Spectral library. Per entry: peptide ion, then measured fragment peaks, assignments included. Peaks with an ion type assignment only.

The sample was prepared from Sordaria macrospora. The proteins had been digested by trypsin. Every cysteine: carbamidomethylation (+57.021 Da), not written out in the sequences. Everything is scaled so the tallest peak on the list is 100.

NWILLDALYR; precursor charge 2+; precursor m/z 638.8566
<pre>
88.039(5%) (immonium D)
136.076(1%) (immonium Y)
159.092(12%) (immonium W)
175.119(7%) (y1)
199.181(2%) (int IL-28)
227.175(1%) (int IL)
273.134(59%) (a2)
283.118(7%) (b2-18)
284.103(10%) (b2-17)
301.129(41%) (b2)
321.157(3%) (y2-17)
338.182(4%) (y2)
397.188(4%) (b3-17)
413.241(4%) (int LLDA)
414.213(31%) (b3)
434.242(1%) (y3-17)
451.265(3%) (y3)
522.304(33%) (y4)
527.296(2%) (b4)
630.344(1%) (parent-17^2)
750.414(39%) (y6)
863.498(100%) (y7)
976.582(91%) (y8)
</pre>
P(correct): 0.99

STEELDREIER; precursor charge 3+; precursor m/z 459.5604
<pre>
102.055(5%) (immonium E)
112.087(2%) (immonium R-17)
158.092(2%) (y1-17)
161.092(13%) (a2)
171.076(7%) (b2-18)
175.119(15%) (y1)
189.087(9%) (b2)
203.102(2%) (int TE-28)
213.087(3%) (int TE-18)
231.097(4%) (int TE)
241.080(3%) (int EE-18)
259.091(2%) (int EE)
300.118(2%) (b3-18)
304.160(2%) (y2)
351.697(15%) (y5^2)
409.212(6%) (y6^2)
417.245(4%) (y3)
453.554(3%) (parent-18^3)
546.287(3%) (y4)
636.314(4%) (y10-18^2)
685.360(2%) (y5-17)
800.392(4%) (y6-17)
913.468(3%) (y7-17)
930.498(21%) (y7)
1041.532(7%) (y8-18)
1059.542(48%) (y8)
1170.574(24%) (y9-18)
1188.583(100%) (y9)
1289.629(18%) (y10)
</pre>
P(correct): 0.99

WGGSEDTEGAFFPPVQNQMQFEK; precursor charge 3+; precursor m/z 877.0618
<pre>
258.145(2%) (y2-18)
276.157(2%) (y2)
294.180(2%) (int PPV)
422.240(3%) (int PPVQ)
423.224(4%) (y3)
551.283(2%) (y4)
632.233(2%) (b6)
664.345(3%) (int PPVQNQ)
664.821(2%) (y11-17^2)
682.326(2%) (y5)
810.376(2%) (y6)
811.394(1%) (y13-18^2)
901.330(1%) (b9-18)
919.338(4%) (b9)
924.431(8%) (y7)
972.374(3%) (b10-18)
990.379(10%) (b10)
1035.462(3%) (y8-17)
1052.479(4%) (y8)
1119.441(6%) (b11-18)
1137.443(9%) (b11)
1151.539(4%) (y9)
1231.566(1%) (y10-17)
1248.603(30%) (y10)
1266.490(3%) (b12-18)
1284.521(5%) (b12)
1328.617(2%) (y11-17)
1345.656(100%) (y11)
1492.705(1%) (y12)
</pre>
P(correct): 0.99